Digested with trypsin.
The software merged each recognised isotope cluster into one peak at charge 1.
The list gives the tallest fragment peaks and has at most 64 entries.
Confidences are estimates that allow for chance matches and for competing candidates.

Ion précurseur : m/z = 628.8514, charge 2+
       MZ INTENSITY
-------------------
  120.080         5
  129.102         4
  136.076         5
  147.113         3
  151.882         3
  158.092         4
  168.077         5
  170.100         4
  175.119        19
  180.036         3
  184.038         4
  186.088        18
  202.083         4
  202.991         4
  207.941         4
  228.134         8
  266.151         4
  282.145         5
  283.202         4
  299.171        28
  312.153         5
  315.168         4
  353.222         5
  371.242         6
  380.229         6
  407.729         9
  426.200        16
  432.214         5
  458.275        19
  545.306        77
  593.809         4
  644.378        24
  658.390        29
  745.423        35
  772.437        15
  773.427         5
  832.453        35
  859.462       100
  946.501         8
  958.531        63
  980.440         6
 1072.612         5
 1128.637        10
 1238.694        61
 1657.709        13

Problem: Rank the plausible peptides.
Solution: QGIVSQVIQER (confident, 99%)

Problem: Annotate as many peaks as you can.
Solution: [(175.119, "y1"), (432.214, "y3"), (545.306, "y4"), (644.378, "y5"), (772.437, "y6"), (859.462, "y7"), (958.531, "y8"), (1128.637, "y10"), (186.088, "b2"), (299.171, "b3"), (168.077, "b2-18"), (282.145, "b3-17"), (380.229, "b4-18"), (158.092, "a2"), (228.134, "QV internal"), (315.168, "VSQ internal")]

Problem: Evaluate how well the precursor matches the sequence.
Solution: The computed m/z is 628.8515; the error is therefore -0.2 ppm.

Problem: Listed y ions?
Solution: y1, y3, y4, y5, y6, y7, y8 and y10.